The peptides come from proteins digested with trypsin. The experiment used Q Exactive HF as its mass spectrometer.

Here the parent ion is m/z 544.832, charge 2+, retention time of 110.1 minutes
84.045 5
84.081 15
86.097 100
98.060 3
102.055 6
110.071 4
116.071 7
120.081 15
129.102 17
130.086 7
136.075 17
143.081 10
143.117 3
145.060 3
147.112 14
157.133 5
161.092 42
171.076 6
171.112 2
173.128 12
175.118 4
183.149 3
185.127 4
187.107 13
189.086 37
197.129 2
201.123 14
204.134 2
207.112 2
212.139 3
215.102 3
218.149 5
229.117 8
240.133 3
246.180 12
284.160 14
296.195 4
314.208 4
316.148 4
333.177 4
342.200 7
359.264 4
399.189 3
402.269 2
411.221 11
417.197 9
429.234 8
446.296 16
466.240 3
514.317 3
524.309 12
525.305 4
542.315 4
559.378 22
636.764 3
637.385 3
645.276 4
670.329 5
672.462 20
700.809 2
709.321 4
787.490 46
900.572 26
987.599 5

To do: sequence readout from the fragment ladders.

The precursor sits at m/z 544.832 with charge 2+, so the neutral mass is 1087.649 Da.

y ladder, starting at 19.018 for water plus a proton, read from the C-terminus:
y1 147.112: +128.094 = K
y2 246.180: +99.068 = V
y3 359.264: +113.084 = L/I
y4 446.296: +87.032 = S
y5 559.378: +113.082 = L/I
y6 672.462: +113.084 = L/I
y7 787.490: +115.028 = D
y8 900.572: +113.082 = L/I
y9 987.599: +87.027 = S
End of the y ladder to MH+: 101.06 = T

For the b series, read from the N-terminus and start from a proton (1.007):
b2 189.086: +188.079 = possibly G + M, or S + T
b4 417.197: +228.111 = possibly D + L/I, or E + V, or M + P

The matched peptide is TSLDILSIVK, calculated mass 1087.649 Da. Note that the steps do not separate L from I.

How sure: 99%
Marked peaks:
- immonium K-NH3, 84.081
- immonium L/I, 86.097
- y1-H2O, 129.102
- y1-NH3, 130.086
- y1, 147.112
- a2, 161.092
- b2-H2O, 171.076
- internal SL-CO, 173.128
- b2, 189.086
- internal SL, 201.123
- internal LD, 229.117
- y2, 246.180
- b3-H2O, 284.160
- internal ILS-H2O, 296.195
- internal ILS, 314.208
- internal SLD, 316.148
- internal LDI, 342.200
- y3, 359.264
- b4-H2O, 399.189
- b4, 417.197
- internal SLDI, 429.234
- y4, 446.296
- y5, 559.378
- y6, 672.462
- y7, 787.490
- y8, 900.572
- y9, 987.599